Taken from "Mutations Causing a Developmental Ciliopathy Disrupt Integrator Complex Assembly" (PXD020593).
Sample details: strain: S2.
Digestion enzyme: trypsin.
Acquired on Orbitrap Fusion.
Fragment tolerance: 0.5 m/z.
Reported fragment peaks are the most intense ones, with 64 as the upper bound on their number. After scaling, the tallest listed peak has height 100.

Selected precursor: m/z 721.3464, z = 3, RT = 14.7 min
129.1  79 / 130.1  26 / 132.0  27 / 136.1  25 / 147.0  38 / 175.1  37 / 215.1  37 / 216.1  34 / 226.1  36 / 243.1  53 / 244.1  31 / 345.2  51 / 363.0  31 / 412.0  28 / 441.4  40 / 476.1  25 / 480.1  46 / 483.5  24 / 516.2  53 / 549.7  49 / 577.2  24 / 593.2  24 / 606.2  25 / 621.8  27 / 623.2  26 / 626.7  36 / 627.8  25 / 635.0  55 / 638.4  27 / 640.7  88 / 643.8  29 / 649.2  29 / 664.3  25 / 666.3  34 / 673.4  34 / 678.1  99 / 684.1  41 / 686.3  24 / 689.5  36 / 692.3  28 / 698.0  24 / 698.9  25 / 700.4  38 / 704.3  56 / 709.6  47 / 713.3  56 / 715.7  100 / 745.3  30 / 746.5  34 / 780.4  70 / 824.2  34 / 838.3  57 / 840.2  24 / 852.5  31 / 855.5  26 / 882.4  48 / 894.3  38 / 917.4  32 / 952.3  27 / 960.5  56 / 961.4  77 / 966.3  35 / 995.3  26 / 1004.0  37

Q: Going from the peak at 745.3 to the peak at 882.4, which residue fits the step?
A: The match is histidine (H): gap 137.1, residue mass 137.1.

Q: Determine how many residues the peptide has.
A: 20 amino acid residues.

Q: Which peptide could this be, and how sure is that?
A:
1) IEGTDHNAIISEHNDLGNGR [high]

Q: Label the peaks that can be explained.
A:
ion	m/z
y1	175.1
a2	215.1
b2	243.1
b9²⁺	476.1
y5 or b5	516.2
y11²⁺	606.2
y17³⁺	621.8
b12²⁺ or y18³⁺	640.7
b13²⁺	709.6
y7	745.3
y15²⁺ or b15²⁺	824.2
b8	838.3
y8	882.4
y18²⁺	960.5
b18²⁺	966.3

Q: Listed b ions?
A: b2, b8, b9, b13 and b18.

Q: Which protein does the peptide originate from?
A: F-actin-capping protein subunit alpha (cpa, Q9W2N0, Drosophila melanogaster), residues 65 to 84.